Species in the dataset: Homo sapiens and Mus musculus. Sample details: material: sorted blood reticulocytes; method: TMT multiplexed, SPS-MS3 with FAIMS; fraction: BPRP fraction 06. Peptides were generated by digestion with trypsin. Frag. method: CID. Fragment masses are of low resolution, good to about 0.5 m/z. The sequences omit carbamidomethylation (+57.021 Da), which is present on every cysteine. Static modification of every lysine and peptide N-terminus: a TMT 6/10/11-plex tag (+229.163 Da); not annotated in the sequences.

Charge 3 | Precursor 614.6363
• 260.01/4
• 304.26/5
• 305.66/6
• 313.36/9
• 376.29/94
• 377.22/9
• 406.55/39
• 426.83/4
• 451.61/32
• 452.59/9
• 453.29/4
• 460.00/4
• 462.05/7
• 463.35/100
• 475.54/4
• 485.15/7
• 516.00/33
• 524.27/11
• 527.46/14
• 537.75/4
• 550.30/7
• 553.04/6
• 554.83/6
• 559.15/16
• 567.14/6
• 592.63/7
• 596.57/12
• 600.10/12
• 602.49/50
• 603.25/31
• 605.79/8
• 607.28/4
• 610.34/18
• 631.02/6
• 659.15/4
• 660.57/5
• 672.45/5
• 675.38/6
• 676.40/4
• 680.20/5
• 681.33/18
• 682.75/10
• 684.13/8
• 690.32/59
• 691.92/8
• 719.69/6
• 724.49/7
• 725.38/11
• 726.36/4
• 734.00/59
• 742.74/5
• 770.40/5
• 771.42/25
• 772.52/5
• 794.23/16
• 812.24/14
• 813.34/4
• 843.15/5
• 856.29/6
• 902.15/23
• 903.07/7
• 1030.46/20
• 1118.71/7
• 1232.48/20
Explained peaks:
376.29 → y1 +K
463.35 → y2 +S
610.34 → y3 +F
305.66 → y3^2
725.38 → y4 +D
406.55 → y5^2 +S
524.27 → b2 +FF
771.42 → b4 +SC
451.61 → b5^2 +M
1030.46 → b6 +Q
516.00 → b6^2
559.15 → b7^2 +S
1232.48 → b8 +D
690.32 → b9^2 +F
734.00 → b10^2 +S
527.46 → y7-18^2
550.30 → b7-18^2
681.33 → b9-18^2
726.36 → y4 13C
772.52 → b4 13C
Suggested sequence: FFSCMQSDFSK
Conf.: 0.99
Other possibilities: -
Modifications: only the fixed ones | Chemical formula: C77[13C]8H126N16[15N]2O23S2 | Precursor mass error: -1.2 ppm | Matched intensity: 61% | Bonds covered: 8 of 10 | Protein match: NAD-dependent protein deacetylase sirtuin-2 (Sirt2, Q8VDQ8) | Precursor neutral mass: 1840.887 Da